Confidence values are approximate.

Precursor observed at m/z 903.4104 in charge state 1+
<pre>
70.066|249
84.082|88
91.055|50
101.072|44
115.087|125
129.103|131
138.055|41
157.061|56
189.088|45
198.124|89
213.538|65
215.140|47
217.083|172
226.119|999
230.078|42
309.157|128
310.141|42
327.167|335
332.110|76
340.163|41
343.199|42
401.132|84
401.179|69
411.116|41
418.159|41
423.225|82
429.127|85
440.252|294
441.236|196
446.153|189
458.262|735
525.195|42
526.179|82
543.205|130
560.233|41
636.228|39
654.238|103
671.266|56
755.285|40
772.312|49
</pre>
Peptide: SEDNPQTL
ID confidence: very high
Modifications: none
Elemental formula: C36H58N10O17
Theoretical neutral mass: 902.3981 Da
Intensity explained: 82%
Bonds covered: 6 of 7
Measured neutral mass: 902.403 Da
Peak annotations:
<pre>
70.066|249 P immonium
84.082|88 none
91.055|50 none
101.072|44 Q immonium
115.087|125 none
129.103|131 none
138.055|41 none
157.061|56 none
189.088|45 a2
198.124|89 internal PQ-CO
213.538|65 none
215.140|47 y2-H2O
217.083|172 b2
226.119|999 internal PQ
230.078|42 internal DN
309.157|128 internal PQT-H2O
310.141|42 none
327.167|335 internal PQT
332.110|76 b3
340.163|41 internal NPQ
343.199|42 y3-H2O
401.132|84 none
401.179|69 none
411.116|41 none
418.159|41 a4
423.225|82 none
429.127|85 b4-NH3
440.252|294 y4-H2O
441.236|196 y4-NH3
446.153|189 b4
458.262|735 y4
525.195|42 b5-H2O
526.179|82 b5-NH3
543.205|130 b5
560.233|41 none
636.228|39 none
654.238|103 b6-NH3
671.266|56 b6
755.285|40 b7-NH3
772.312|49 b7
</pre>

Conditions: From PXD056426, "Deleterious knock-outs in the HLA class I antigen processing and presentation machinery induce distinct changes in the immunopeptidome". Material from Homo sapiens was analysed. Sample conditions: strain: HAP1; material: cultured cells; extract: HLA class I immunopeptides (W6/32 immunoprecipitation). The peptides were analyzed without enzymatic digestion. The fragmentation method was HCD, and the measurements were made on Q Exactive HF.